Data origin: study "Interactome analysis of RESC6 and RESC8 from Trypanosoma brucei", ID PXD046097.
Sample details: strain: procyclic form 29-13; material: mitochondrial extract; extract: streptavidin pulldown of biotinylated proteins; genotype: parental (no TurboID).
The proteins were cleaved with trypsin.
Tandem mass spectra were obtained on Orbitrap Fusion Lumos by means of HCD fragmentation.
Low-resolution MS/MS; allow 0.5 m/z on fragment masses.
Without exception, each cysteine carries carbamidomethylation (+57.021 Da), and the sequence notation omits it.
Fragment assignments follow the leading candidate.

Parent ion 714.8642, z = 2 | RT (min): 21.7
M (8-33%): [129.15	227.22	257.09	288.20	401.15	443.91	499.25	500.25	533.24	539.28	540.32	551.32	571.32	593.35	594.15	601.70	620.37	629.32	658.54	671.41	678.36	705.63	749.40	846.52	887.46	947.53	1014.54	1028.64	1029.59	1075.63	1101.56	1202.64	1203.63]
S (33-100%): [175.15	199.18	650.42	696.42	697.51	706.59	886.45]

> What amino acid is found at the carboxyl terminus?
Arginine (R).

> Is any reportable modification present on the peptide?
The answer is no.

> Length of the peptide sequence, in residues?
Number of residues: 13.

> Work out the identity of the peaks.
ion	m/z
y1 +R	175.15
y5	533.24
y6 +S	620.37
y7 +E	749.40
y8 +H	886.45
y8²⁺	443.91
y9 +Q	1014.54
y10 +S	1101.56
y10²⁺	551.32
y11 +T	1202.64
y12²⁺ +L	658.54
b2 +LL	227.22
a2	199.18
y8 iso1	887.46
y11 iso1	1203.63

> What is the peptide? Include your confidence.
{"LLTSQHESSPSSR": 0.90, "REDVEQQQQLR": 0.05}
More than one sequence is compatible with the scan.

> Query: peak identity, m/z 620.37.
The ion y6 gives the peak at m/z 620.37; it corresponds to the last 6 residues (SSPSSR), charge 1+.

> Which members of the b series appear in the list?
b2.

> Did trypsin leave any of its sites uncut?
Missed cleavages: none.